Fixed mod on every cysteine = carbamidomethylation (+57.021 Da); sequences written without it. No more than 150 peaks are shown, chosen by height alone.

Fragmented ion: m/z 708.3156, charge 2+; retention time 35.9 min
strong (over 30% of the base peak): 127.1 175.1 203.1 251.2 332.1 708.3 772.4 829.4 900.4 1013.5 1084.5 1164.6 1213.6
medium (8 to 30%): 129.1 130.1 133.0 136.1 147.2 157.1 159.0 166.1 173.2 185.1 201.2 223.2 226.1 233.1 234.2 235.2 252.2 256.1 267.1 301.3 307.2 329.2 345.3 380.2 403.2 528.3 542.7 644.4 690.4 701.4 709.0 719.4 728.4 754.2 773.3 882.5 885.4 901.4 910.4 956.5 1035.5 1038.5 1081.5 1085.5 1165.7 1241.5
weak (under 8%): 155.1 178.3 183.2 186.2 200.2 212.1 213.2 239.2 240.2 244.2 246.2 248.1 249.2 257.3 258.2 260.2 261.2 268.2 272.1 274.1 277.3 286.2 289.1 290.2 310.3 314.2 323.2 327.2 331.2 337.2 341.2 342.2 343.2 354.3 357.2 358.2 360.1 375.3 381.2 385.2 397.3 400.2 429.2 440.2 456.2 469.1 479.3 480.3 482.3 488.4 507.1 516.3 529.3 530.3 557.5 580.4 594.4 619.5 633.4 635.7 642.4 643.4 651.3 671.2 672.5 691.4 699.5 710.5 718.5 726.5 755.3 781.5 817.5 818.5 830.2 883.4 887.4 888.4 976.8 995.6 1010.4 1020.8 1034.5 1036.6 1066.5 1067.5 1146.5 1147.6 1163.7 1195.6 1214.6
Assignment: AMEALATAEQACK and a sodium ion in place of a proton (+21.982 Da), position not fixed by the fragments
Confidence: 90%
Taxon: Homo sapiens
Peaks accounted for: 129.1 y1-H2O, 147.2 y1, 175.1 a2, 185.1 b2-H2O, 203.1 b2, 307.2 y2, 314.2 b3-H2O, 332.1 b3, 385.2 b4-H2O, 403.2 b4, 516.3 b5, 699.5 prec-H2O 2+, 728.4 y6, 829.4 y7, 830.2 y7 isotope, 900.4 y8, 901.4 y8 isotope, 910.4 b9, 1010.4 a10, 1013.5 y9, 1038.5 b10, 1066.5 y10-H2O, 1067.5 y10-NH3, 1084.5 y10, 1085.5 y10 isotope, 1195.6 y11-H2O, 1213.6 y11, 1214.6 y11 isotope

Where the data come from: Sample origin: Homo sapiens. Sample details: run type: fraction series; strain: HCCLM3; material: cultured cells; health: hepatocellular carcinoma; medium: DMEM with 10% fetal bovine serum; extract: whole-cell lysate tryptic peptides, high-pH reversed-phase fractionated; fraction: 3. The enzyme used for digestion was trypsin. Instrument: Q Exactive HF; fragmentation: HCD. Fragment tolerance: 0.5 m/z.